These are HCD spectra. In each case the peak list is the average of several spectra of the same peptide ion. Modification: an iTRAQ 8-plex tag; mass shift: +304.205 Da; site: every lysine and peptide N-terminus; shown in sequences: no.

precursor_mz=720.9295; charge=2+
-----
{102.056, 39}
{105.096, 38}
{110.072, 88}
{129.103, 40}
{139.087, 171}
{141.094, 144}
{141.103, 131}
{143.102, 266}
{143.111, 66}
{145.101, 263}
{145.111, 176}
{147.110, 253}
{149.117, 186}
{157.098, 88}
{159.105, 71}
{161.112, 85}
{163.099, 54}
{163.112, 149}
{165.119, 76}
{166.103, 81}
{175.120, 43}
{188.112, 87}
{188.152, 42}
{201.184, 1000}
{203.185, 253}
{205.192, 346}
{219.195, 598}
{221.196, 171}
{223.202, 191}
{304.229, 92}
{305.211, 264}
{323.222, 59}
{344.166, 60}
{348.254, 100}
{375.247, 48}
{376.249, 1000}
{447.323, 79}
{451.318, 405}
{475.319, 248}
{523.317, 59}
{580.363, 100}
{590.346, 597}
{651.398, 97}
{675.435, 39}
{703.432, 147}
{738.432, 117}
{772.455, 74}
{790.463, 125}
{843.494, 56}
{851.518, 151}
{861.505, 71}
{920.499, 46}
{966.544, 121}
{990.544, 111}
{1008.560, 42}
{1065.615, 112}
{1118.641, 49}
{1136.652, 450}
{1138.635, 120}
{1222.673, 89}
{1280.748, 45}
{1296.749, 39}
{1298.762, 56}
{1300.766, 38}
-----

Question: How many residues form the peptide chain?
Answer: 8 residues in total.

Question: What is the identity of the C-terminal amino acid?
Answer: Residue: lysine (K).

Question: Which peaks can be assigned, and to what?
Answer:
E immonium	102.056
intact tag	305.211
a1	348.254
b1	376.249
a2	447.323
y1	451.318
b2	475.319
y2	580.363
b3	590.346
y3	651.398
a4	675.435
b4	703.432
y4	738.432
b5-H2O	772.455
b5	790.463
b6-H2O	843.494
y5	851.518
b6	861.505
y6	966.544
b7	990.544
y7	1065.615

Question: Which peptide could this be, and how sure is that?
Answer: AVDLSAEK
How sure: 99%

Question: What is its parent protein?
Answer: Protein YhfA (yhfA, P0ADX1), residues 104 to 111.

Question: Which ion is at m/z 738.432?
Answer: It is y4 at m/z 738.432: the last 4 residues (SAEK), charge 1+.

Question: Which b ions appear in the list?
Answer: b1, b2, b3, b4, b5, b6 and b7.

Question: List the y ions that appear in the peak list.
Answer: y1, y2, y3, y4, y5, y6 and y7.